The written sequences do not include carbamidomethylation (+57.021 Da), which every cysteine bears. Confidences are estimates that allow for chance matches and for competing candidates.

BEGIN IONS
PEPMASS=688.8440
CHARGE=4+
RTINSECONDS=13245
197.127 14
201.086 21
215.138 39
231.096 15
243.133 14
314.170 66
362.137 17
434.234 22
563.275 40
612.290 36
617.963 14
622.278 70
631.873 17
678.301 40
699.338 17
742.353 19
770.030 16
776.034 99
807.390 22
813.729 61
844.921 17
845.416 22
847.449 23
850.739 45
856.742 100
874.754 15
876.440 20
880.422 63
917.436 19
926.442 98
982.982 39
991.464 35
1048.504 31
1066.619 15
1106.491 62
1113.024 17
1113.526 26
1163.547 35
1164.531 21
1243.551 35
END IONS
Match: LAEITEMIHTASLVHDDVVDEASTR, probability 99%
Chemical formula: C116H190N32O43S; Share of listed intensity explained: 84%; Bond coverage: 16 of 24; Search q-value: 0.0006
Explained peaks: 197.127 -> internal IT-H2O, 201.086 -> internal AE, 215.138 -> internal IT, 231.096 -> internal TE, 243.133 -> internal EI, 314.170 -> b3, 362.137 -> internal TEM, 434.234 -> y4, 563.275 -> y5, 617.963 -> y17³⁺, 622.278 -> y11²⁺, 678.301 -> y6, 699.338 -> y19³⁺, 742.353 -> y20³⁺, 776.034 -> y21³⁺, 807.390 -> y15²⁺, 813.729 -> y22³⁺, 856.742 -> y23³⁺, 876.440 -> y8, 880.422 -> y24³⁺, 917.436 -> y17-H2O²⁺, 926.442 -> y17²⁺, 982.982 -> y18²⁺, 991.464 -> y9, 1048.504 -> y19²⁺, 1106.491 -> y10, 1113.024 -> y20²⁺, 1113.526 -> y20²⁺ M+1, 1163.547 -> y21²⁺, 1243.551 -> y11

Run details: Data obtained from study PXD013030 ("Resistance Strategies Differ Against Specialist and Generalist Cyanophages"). Conditions of this sample: organism: Synechococcus; treatment: cyanophage infection. The proteins had been digested by trypsin. MS/MS on Q Exactive, fragmentation by HCD.